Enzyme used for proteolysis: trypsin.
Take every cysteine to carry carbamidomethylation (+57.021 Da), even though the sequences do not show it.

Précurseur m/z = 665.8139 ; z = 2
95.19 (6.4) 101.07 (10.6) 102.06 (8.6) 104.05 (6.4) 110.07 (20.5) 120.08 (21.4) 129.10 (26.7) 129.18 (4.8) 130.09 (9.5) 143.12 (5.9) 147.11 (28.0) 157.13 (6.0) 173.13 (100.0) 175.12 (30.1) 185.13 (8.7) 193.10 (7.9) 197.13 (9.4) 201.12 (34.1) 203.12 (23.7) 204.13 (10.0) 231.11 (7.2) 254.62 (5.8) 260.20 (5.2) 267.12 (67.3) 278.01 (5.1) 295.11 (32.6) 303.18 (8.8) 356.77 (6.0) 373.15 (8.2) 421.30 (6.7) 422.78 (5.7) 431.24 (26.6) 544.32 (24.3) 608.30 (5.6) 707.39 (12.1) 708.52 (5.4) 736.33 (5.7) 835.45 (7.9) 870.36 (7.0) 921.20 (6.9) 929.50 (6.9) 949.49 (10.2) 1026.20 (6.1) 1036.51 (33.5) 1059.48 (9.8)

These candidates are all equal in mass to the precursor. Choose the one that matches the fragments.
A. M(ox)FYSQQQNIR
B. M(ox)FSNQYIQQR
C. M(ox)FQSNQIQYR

Answer: B

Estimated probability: 99%
Peaks accounted for:
175.12  y1 +R
303.18  y2 +Q
431.24  y3 +Q
544.32  y4 +I
707.39  y5 +Y
835.45  y6 +Q
949.49  y7 +N
1036.51  y8 +S
295.11  b2 +M(ox)F
231.11  b2-CH4SO
267.12  a2
101.07  imm. Q
104.05  imm. M
120.08  imm. F